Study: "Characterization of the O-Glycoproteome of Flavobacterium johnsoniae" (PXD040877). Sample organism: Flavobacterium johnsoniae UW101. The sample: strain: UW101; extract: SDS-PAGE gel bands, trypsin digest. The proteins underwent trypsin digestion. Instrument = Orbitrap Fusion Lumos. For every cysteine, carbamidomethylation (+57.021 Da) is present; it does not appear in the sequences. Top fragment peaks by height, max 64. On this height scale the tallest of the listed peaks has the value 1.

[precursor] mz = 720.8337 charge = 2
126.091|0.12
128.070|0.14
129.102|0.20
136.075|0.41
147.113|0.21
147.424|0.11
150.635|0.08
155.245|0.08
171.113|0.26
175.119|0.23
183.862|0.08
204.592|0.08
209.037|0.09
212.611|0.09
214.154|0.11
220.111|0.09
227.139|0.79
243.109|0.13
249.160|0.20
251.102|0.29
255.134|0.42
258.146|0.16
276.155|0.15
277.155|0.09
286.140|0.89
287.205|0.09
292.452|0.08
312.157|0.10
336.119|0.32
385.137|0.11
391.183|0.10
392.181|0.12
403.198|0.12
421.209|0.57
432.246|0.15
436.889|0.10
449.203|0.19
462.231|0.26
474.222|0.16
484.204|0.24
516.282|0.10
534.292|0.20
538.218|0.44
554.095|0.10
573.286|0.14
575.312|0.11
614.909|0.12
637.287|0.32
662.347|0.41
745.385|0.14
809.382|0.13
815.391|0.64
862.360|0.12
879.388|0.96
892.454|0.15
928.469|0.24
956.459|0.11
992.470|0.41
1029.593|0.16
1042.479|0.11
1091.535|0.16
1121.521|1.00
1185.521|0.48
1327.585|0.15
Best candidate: LGDYINQVM[+15.9949]DEK
Confidence: 90%
Other possibilities: n/a
Formula: C61H97N15O23S | Theoretical neutral mass: 1439.6602 Da | Precursor error: -5.1 ppm | Share of listed intensity explained: 49% | Backbone bonds with an ion: 10 of 11 | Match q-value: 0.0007 | Protein match: VWFA domain-containing protein (Fjoh_2058, A5FI82) | Neutral mass: 1439.653 Da
Peaks accounted for: [(147.113, "y1"), (276.155, "y2"), (391.183, "y3"), (538.218, "y4"), (637.287, "y5"), (879.388, "y7"), (992.470, "y8"), (1327.585, "y11"), (171.113, "b2"), (286.140, "b3"), (449.203, "b4"), (129.102, "y1-H2O"), (474.222, "y4-CH4SO"), (573.286, "y5-CH4SO"), (815.391, "y7-CH4SO"), (862.360, "y7-NH3"), (928.469, "y8-CH4SO"), (1091.535, "y9-CH4SO"), (258.146, "a3"), (421.209, "a4"), (336.119, "int. GDY"), (392.181, "int. DYI"), (136.075, "imm(Y)")]